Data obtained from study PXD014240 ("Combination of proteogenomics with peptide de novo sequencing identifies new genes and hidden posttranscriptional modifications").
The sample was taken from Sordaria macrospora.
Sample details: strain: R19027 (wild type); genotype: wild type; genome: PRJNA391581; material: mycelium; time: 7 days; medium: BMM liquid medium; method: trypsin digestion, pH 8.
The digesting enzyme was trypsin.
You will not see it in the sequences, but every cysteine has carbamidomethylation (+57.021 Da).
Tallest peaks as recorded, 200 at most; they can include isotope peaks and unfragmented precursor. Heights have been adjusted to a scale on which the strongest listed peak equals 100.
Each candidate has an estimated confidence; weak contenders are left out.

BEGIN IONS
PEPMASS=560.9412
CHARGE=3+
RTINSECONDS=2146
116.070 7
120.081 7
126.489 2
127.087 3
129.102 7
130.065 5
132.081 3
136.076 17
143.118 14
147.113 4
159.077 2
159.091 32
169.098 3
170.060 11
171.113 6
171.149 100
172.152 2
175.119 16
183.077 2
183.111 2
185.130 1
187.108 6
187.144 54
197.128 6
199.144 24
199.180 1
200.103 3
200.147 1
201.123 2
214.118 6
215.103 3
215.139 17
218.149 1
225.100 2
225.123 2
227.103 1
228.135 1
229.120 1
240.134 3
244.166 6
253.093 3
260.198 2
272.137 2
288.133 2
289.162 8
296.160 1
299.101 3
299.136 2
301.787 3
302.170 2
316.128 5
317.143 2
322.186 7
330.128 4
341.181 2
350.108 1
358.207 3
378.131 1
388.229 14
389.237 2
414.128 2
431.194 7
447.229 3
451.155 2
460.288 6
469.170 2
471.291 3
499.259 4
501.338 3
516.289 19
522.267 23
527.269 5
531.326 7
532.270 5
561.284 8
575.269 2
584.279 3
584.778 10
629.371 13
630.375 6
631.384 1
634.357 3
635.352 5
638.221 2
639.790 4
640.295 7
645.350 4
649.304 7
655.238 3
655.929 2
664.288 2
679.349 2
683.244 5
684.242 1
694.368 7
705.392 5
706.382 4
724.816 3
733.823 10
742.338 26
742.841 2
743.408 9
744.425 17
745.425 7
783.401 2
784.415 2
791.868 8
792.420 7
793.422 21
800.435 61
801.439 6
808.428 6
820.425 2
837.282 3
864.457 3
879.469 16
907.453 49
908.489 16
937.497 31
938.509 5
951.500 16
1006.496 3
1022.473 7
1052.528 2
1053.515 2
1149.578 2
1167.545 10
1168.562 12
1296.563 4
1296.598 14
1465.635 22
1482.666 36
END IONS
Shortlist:
1. VVWEDDHGNLQVNR	confident, 99%
Calculated mass: 1679.8016 Da; Backbone bonds with an ion: 12 of 13; Protein: Glutamate dehydrogenase (SMACR_07546, A0A8S9A0U9); Protein positions: 51-64; Taxon: Sordaria macrospora; Order not fixed by the main ion series: none
Fragment assignments: y(1) +R at 175.119, y(2) +N at 289.162, y(3) +V at 388.229, y(4) +Q at 516.289, y(5) +L at 629.371, y(6) +N at 743.408, y(7) +G at 800.435, y(8) +H at 937.497, y(9) +D at 1052.528, y(10) +D at 1167.545, y(10)++ at 584.279, y(11) +E at 1296.598, y(12) +W at 1482.666, b(2) +VV at 199.144, y(2)-NH3 at 272.137, y(4)-NH3 at 499.259, y(7)-NH3 at 783.401, y(10)-H2O++ at 575.269, y(11)-H2O++ at 639.790, y(11)-NH3++ at 640.295, y(12)-NH3 at 1465.635, a(2) at 171.149, internal VN at 214.118, internal DH-CO at 225.100, internal NL at 228.135, internal DH at 253.093, internal WE-CO at 288.133, internal WE at 316.128, immonium W at 159.091, a(2) 13C at 172.152, b(2) 13C at 200.147, y(5) 13C at 630.375, y(5) 13C2 at 631.384, y(7) 13C at 801.439, y(8) 13C at 938.509